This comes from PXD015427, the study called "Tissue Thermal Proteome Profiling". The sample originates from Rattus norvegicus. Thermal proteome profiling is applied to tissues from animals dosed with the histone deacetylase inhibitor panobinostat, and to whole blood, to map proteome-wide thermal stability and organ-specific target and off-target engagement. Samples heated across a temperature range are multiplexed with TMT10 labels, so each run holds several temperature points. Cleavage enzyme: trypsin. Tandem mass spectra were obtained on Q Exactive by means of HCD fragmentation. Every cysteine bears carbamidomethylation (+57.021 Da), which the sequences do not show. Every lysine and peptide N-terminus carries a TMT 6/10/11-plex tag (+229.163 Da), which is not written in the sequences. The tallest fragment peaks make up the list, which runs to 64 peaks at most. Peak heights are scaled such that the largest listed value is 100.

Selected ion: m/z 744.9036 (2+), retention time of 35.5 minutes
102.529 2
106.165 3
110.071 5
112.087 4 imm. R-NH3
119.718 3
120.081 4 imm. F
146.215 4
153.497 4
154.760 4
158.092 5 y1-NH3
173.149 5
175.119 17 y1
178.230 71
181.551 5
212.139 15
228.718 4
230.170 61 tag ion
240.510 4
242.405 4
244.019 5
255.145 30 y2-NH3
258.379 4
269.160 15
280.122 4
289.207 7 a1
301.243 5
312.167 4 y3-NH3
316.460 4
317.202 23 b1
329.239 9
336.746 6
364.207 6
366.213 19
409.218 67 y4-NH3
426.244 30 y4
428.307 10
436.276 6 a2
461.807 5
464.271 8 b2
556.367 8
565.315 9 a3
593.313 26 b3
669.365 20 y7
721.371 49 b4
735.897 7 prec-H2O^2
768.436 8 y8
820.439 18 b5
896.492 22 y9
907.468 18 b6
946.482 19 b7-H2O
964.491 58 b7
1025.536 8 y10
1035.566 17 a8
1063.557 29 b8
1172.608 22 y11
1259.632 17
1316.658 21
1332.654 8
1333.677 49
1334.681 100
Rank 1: SFEQVSGVPGPR
Confidence: secure
Also possible: none in contention
Molecular formula: C63[13C]4H106N17[15N]O20; Explained intensity: 58%; Organism: Rattus norvegicus; Order not fixed by the main ion series: P9-P11